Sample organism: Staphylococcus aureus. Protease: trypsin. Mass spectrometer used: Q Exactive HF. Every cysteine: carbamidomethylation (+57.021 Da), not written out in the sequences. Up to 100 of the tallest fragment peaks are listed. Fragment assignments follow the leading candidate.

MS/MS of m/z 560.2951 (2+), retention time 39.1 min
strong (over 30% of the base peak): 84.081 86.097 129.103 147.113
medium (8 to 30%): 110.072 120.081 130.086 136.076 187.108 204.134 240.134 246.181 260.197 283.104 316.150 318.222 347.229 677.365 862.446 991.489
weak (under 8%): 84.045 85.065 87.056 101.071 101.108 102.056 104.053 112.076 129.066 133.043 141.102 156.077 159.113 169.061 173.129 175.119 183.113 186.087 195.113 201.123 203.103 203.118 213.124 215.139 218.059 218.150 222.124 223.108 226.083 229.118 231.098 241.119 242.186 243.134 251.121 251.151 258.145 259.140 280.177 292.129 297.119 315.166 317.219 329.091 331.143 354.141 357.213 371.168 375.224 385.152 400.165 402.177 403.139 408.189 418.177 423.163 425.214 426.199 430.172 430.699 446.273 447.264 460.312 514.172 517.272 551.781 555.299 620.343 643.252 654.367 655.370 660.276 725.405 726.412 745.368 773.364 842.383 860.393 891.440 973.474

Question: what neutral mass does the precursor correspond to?
The m/z less the proton mass (1.00728), all multiplied by 2, is 1118.576 Da.

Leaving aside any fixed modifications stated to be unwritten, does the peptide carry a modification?
No, none to report.

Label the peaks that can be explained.
ion	m/z
y1	147.11
y2	260.20
y3	347.23
y4	460.31
y5	620.34
y6	677.37
y8	862.45
y9	991.49
b2	258.15
b3	315.17
b6	660.28
b7	773.36
b8	860.39
b8++	430.70
b9	973.47
y1-H2O	129.10
y1-NH3	130.09
y2-H2O	242.19
b2-H2O	240.13
b2-NH3	241.12
b4-H2O	425.21
b4-NH3	426.20
b6-NH3	643.25
b8-H2O	842.38
a1	101.11
a7	745.37
parent-NH3++	551.78
int GCI	331.14
int GQGC	403.14
int GCIS	418.18
Imm-E-H2O	84.05
Imm-K-NH3	84.08
Imm-L/I	86.10
Imm-Q	101.07
Imm-E	102.06
Imm-C(cam)	133.04

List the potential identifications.
KEGQGCISLK
How sure: very strong
Could also be: none

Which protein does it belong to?
Iron-sulfur cluster regulator IscR (iscR, A0A2X2K6J6), residues 20 to 29 (shared; other genes: 1).

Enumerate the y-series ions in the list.
y1, y2, y3, y4, y5, y6, y8 and y9.

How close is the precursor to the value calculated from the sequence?
Since the calculated m/z is 560.2950, the error works out to +0.2 ppm.

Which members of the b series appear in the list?
b2, b3, b6, b7, b8 and b9.